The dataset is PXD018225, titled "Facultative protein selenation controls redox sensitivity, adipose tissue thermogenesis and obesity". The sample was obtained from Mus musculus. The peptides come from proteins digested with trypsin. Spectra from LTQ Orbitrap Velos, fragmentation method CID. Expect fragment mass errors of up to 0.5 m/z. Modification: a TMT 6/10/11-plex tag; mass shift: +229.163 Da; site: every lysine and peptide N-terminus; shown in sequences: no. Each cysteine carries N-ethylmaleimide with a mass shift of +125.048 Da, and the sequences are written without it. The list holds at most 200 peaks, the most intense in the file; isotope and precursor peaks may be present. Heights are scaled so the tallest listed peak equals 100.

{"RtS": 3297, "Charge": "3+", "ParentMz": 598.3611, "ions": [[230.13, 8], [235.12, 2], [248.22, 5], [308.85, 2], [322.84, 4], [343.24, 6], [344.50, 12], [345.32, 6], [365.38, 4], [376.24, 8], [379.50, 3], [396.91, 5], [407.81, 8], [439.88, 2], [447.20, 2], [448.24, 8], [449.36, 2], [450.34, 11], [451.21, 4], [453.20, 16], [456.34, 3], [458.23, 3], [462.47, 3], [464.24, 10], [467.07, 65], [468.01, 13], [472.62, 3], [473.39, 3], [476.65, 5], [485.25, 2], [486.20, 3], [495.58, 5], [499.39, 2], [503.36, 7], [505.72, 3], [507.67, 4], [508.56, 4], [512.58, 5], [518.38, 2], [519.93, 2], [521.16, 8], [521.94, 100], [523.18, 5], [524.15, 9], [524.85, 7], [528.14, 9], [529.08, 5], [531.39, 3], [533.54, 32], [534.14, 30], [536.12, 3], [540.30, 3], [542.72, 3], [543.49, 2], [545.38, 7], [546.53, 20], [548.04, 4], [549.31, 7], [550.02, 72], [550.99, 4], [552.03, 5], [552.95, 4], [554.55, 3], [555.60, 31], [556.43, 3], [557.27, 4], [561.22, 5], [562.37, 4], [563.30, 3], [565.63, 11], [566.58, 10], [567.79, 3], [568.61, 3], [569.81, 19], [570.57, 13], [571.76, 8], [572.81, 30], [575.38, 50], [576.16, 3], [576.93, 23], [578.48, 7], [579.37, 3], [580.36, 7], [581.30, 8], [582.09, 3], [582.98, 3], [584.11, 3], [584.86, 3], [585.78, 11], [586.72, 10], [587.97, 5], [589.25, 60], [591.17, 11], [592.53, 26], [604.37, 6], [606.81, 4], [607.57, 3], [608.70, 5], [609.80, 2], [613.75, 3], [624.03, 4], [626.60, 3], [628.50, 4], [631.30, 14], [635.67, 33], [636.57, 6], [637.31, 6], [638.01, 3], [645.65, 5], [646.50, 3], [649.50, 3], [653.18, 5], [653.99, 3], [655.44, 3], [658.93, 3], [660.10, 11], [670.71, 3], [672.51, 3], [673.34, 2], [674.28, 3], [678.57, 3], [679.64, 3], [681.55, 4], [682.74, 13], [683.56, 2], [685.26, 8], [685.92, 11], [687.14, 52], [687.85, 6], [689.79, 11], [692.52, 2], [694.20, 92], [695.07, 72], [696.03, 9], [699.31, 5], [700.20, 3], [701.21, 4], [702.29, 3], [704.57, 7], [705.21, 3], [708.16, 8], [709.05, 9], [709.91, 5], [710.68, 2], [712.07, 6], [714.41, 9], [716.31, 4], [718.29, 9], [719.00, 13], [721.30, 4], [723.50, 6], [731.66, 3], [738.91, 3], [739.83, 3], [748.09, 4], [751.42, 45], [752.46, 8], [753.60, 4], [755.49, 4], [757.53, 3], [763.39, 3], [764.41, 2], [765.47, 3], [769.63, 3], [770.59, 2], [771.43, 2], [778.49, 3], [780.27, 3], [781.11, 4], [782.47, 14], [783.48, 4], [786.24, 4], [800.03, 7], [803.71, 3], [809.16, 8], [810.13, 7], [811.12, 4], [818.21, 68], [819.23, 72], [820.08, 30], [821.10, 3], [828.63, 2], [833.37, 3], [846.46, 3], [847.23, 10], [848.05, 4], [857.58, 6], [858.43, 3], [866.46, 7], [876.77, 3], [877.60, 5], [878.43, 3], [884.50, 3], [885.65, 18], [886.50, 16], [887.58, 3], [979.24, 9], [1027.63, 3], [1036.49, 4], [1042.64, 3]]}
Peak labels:
376.24: y1
464.24: b5++
521.94: b6++
575.38: y7++
592.53: p-H2O+++
604.37: y2
751.42: y3
752.46: y3 isotope
757.53: b3
866.46: y4
1036.49: y6
1042.64: b6
Hits:
1. GKIGLDFCK | 0.90
Elemental formula: C74[13C]12H140N15[15N]3O20S | Monoisotopic mass: 1792.0526 Da | Error: +5.0 ppm | Explained intensity: 14% | Backbone bonds with an ion: 6 of 8 | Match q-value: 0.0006 | Residues whose order the peaks leave open: G1-K2, G4-L5